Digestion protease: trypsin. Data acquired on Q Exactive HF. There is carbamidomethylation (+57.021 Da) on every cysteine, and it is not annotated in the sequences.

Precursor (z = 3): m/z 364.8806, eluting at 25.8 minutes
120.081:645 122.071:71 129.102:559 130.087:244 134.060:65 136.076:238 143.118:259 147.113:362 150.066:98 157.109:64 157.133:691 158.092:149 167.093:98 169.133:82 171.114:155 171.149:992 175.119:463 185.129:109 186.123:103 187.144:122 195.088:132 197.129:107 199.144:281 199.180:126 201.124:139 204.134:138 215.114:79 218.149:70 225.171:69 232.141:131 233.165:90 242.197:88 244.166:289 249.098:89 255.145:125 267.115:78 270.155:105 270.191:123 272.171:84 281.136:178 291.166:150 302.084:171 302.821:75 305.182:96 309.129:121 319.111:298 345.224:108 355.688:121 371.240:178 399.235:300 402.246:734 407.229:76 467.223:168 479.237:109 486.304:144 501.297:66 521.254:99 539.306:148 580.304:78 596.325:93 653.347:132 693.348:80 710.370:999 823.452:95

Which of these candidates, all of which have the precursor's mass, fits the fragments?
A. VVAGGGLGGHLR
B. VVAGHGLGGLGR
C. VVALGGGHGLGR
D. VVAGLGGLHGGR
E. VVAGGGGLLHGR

Answer: C (VVALGGGHGLGR).

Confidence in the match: 99%
Fragment assignments: 157.109 y1-H2O | 158.092 y1-NH3 | 171.149 a2 | 175.119 y1 | 199.144 b2 | 215.114 y2-NH3 | 232.141 y2 | 270.155 y5++ | 309.129 internal GGGH | 345.224 y3 | 355.688 y8++ | 402.246 y4 | 539.306 y5 | 596.325 y6 | 653.347 y7 | 693.348 y8-NH3 | 710.370 y8 | 823.452 y9